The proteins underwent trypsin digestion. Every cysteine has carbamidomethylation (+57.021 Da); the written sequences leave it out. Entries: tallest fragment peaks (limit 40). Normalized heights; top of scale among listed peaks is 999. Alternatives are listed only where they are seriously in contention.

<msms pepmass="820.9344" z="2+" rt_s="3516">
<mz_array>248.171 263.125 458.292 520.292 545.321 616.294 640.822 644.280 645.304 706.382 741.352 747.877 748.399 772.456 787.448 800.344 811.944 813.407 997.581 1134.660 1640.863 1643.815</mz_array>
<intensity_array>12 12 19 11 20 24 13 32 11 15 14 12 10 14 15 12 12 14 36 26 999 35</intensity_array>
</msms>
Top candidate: FIMDHPIEISPLTK 0.90
Chemical formula: C76H121N17O21S | Theoretical neutral mass: 1639.8644 Da | Matched intensity: 86% | Cleavages seen: 7 of 13 | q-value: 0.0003 | Measured neutral mass: 1639.854 Da | Residues whose order the peaks leave open: F1-D4, P6-I7, E8-I9, L12-T13
Peak labels:
458.292  y4
545.321  y5
640.822  b11++
644.280  b5
747.877  b13++
787.448  y7
997.581  y9
1134.660  y10
1640.863  prec